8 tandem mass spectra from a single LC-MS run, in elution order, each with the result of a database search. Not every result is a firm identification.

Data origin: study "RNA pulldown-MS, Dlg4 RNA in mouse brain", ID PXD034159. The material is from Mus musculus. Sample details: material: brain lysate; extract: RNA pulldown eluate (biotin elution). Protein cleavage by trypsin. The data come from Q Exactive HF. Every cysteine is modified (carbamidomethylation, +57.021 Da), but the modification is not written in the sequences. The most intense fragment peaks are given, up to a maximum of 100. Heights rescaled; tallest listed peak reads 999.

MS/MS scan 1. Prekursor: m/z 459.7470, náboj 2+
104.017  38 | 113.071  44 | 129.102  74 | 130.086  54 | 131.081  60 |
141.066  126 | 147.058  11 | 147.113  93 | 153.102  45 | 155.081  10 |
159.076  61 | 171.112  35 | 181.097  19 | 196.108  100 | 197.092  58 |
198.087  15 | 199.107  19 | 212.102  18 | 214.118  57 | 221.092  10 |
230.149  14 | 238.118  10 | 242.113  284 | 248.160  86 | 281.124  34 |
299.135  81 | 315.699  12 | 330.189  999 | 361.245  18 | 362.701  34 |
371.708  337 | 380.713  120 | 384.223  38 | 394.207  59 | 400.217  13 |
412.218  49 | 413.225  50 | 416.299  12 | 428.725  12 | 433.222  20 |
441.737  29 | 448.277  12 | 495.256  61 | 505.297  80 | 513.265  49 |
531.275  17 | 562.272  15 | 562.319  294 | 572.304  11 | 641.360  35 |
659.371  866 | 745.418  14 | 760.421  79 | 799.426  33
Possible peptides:
1) AGDLNSITK - 90%
Chemical formula: C38H67N11O15 | Calculated monoisotopic mass: 917.4818 Da | Intensity explained: 13% | Protein: A-kinase anchor protein 6 (Akap6, Q2VEB4)
Marked peaks:
mz,ion
129.102,y1-H2O
130.086,y1-NH3
147.113,y1
230.149,y2-H2O
248.160,y2
361.245,y3
448.277,y4
562.319,y5

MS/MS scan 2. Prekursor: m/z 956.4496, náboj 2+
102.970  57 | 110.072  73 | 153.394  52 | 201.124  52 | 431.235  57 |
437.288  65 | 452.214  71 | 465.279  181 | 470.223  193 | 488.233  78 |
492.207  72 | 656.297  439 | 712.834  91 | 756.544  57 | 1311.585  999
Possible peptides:
1) DLSTALPSGQVCHDQQR - 60%
Marked peaks:
mz,ion
110.072,imm. H
201.124,a2
431.235,y3
470.223,b5-H2O
488.233,b5
656.297,y11++
712.834,y12++
1311.585,y11

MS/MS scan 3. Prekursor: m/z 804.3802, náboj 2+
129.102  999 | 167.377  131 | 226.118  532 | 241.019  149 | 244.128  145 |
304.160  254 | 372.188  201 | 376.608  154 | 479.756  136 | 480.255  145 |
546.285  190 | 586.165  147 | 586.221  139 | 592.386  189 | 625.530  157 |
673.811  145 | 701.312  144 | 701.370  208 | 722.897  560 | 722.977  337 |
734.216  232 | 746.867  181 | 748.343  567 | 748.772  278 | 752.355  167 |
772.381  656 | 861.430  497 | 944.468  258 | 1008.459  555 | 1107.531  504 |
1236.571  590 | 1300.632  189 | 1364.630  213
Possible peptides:
1) KENCKSLDEEDLK - 85%
Chemical formula: C65H110N18O27S | Calculated monoisotopic mass: 1606.7509 Da | Intensity explained: 29% | Protein: Deoxynucleotidyltransferase terminal-interacting protein 2 (Dnttip2, Q8R2M2)
Marked peaks:
mz,ion
129.102,y1-H2O
372.188,b3
748.343,y6
861.430,y7
1236.571,y10

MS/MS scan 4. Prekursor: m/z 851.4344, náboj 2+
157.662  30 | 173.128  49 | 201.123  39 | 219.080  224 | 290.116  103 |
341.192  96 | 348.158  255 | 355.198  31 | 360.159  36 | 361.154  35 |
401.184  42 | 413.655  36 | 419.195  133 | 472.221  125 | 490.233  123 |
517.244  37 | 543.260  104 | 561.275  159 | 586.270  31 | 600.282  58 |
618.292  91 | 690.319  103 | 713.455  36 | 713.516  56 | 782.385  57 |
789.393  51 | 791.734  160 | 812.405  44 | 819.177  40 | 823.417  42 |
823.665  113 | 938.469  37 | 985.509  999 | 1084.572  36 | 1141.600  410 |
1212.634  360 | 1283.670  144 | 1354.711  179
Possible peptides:
1) SIM(+15.99)AAAGVPVVEGYHGK - 99%
Chemical formula: C75H120N20O23S | Calculated monoisotopic mass: 1700.8556 Da | Intensity explained: 84% | Protein: Methylcrotonoyl-CoA carboxylase subunit alpha, mitochondrial (Mccc1, Q99MR8)
Marked peaks:
mz,ion
173.128,a2
201.123,b2
219.080,internal M(+15.99)A
290.116,internal M(+15.99)AA
341.192,y3
348.158,b3
355.198,b4-CH4SO
361.154,internal M(+15.99)AAA
401.184,b4-H2O
419.195,b4
472.221,b5-H2O
490.233,b5
543.260,b6-H2O
561.275,b6
600.282,b7-H2O
618.292,b7
690.319,y6
789.393,y7
985.509,y9
1084.572,y10
1141.600,b12
1212.634,y12
1283.670,y13
1354.711,y14

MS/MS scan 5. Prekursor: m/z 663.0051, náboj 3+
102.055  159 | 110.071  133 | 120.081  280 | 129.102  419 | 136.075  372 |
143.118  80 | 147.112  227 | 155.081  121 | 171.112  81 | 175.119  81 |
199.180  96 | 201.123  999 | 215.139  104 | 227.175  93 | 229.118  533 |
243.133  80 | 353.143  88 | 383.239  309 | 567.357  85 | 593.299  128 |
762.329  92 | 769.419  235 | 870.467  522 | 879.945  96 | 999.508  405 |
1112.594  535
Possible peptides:
1) VEGPSEYILETSDALHVK - 99%
Chemical formula: C88H139N21O31 | Calculated monoisotopic mass: 1985.9946 Da | Intensity explained: 88% | Protein: SH2B adapter protein 1 (Sh2b1, Q91ZM2)
Marked peaks:
mz,ion
102.055,imm. E
110.071,imm. H
129.102,y1-H2O
136.075,imm. Y
147.112,y1
155.081,internal GP
199.180,internal IL-CO
201.123,a2
215.139,internal LE-CO
227.175,internal IL
229.118,b2
243.133,internal LE
383.239,y3
567.357,y5
762.329,b7
769.419,y7
870.467,y8
879.945,y16++
999.508,y9
1112.594,y10

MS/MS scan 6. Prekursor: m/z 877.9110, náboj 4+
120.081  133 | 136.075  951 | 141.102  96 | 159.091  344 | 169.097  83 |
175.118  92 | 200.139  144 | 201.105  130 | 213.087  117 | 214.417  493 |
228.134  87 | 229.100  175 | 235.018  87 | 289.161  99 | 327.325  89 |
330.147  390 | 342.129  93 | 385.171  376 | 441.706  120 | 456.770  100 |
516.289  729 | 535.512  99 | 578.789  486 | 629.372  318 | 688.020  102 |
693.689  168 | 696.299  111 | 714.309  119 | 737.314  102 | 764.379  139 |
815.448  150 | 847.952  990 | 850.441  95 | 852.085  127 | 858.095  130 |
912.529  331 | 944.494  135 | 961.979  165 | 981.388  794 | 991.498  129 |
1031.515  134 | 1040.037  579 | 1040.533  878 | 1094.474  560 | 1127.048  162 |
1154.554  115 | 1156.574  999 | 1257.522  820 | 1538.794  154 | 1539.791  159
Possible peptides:
1) RSDSYQEDIYPMTPGTEPALTPDEWLGGINR - 90%
Chemical formula: C153H230N40O53S | Calculated monoisotopic mass: 3507.6253 Da | Intensity explained: 62% | Protein: Coronin-2B (Coro2b, Q8BH44)
Marked peaks:
mz,ion
136.075,imm. Y
141.102,internal PA-CO
159.091,imm. W
169.097,internal PA
175.118,y1
200.139,internal IN-CO
201.105,internal PM-CO
213.087,internal PD
228.134,internal IN
229.100,internal PM
289.161,y2
330.147,internal PMT
342.129,internal PDE
385.171,internal PGTE
516.289,y5
578.789,y10++
629.372,y6
737.314,b6
815.448,y7
944.494,y8
961.979,y18++
981.388,b8
1094.474,b9
1156.574,y10
1257.522,b10
1538.794,y14
1539.791,y14 isotope

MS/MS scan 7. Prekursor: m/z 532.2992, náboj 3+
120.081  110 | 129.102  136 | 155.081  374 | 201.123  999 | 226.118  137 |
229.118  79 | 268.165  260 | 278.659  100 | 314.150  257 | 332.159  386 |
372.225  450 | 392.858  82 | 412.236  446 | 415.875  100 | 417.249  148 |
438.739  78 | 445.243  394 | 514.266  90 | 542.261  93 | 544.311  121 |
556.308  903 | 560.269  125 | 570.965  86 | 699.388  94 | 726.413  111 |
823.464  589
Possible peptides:
1) DLPSFLVPGLPSPQK - 90%
Chemical formula: C75H119N17O21 | Calculated monoisotopic mass: 1593.8766 Da | Intensity explained: 90% | Protein: Capping protein-inhibiting regulator of actin dynamics (Cracd, Q5PR69)
Marked peaks:
mz,ion
120.081,imm. F
129.102,y1-H2O
155.081,internal PG
201.123,a2
226.118,internal PQ
229.118,b2
268.165,internal PGL
278.659,y5++
314.150,internal PSF-H2O
332.159,internal PSF
372.225,y3
412.236,y8++
445.243,internal LPSF
542.261,b5-H2O
544.311,internal PSFLV
556.308,y5
560.269,b5
726.413,y7
823.464,y8

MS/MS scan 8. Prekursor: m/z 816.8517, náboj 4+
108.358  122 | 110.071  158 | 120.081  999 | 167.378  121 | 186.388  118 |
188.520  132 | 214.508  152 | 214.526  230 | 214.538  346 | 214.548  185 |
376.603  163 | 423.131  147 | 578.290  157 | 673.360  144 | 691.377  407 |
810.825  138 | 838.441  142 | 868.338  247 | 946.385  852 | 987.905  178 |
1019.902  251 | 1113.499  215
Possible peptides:
1) HEPLTIFCDLM(+15.99)GVDYEEMCHWLCHR - 90%
Chemical formula: C141H206N38O42S5 | Calculated monoisotopic mass: 3263.3755 Da | Intensity explained: 72% | Protein: Unconventional myosin-Va (Myo5a, Q99104)
Marked peaks:
mz,ion
110.071,imm. H
120.081,imm. F
423.131,internal FCD
578.290,b5
673.360,b6-H2O
691.377,b6
810.825,y11++
838.441,b7
868.338,y12++
946.385,y14++
987.905,y15-CH4SO++
1019.902,y15++
1113.499,b9